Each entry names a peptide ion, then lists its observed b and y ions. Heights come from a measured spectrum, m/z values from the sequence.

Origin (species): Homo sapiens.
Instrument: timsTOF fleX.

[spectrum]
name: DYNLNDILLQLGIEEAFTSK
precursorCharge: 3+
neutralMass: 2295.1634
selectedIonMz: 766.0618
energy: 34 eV
811.383=100 <y7>
924.467=74 <y8>
961.463=68 <b8>
981.489=65 <y9>
279.098=54 <b2>
506.225=52 <b4>
620.267=51 <b5>
547.790=51 <y10²⁺>
1074.547=44 <b9>
735.294=43 <b6>
1094.573=37 <y10>
611.819=36 <y11²⁺>
482.261=33 <y4>
1202.605=33 <b10>
393.140=31 <b3>
952.522=28 <y17²⁺>
553.298=25 <y5>
682.341=22 <y6>
848.378=20 <b7>
1222.631=18 <y11>

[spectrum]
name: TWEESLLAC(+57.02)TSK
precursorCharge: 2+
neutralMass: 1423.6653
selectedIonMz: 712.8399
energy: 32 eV
566.260=100 <y5>
1137.546=75 <y10>
546.219=56 <b4>
859.420=45 <b7>
879.460=42 <y8>
1008.503=40 <y9>
633.251=38 <b5>
792.428=36 <y7>
495.223=33 <y4>
1090.487=33 <b9>
930.457=31 <b8>
746.336=30 <b6>
417.177=21 <b3>
1191.535=21 <b10>
679.344=16 <y6>
288.134=15 <b2>

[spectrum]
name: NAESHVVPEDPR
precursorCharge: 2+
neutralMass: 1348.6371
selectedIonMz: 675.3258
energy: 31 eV
1078.480=100 <b10>
272.172=96 <y2>
948.490=71 <y8>
638.289=63 <b6>
737.358=40 <b7>
712.362=37 <y6>

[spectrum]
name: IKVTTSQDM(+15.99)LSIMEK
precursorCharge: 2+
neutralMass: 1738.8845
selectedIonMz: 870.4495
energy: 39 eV
720.396=100 <y6>
543.350=61 <b5>
607.312=60 <y5>
407.196=28 <y3>
867.431=15 <y7>

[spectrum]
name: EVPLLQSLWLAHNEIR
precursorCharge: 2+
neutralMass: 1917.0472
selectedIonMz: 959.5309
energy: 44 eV
531.289=100 <y4>
668.347=99 <y5>
288.203=94 <y2>
680.398=66 <b6>
739.385=63 <y6>
1151.632=61 <y9>
1387.773=61 <b12>
552.339=59 <b5>
1038.548=56 <y8>
767.430=53 <b7>
852.469=37 <y7>
1066.593=37 <b9>
1238.664=14 <y10>

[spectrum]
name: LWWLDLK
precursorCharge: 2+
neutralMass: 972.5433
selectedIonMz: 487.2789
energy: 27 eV
674.387=100 <y5>
860.466=38 <y6>
260.197=13 <y2>
488.308=11 <y4>
300.171=8 <b2>
375.224=7 <y3>
714.361=4 <b5>
827.445=3 <b6>
486.250=3 <b3>
599.334=2 <b4>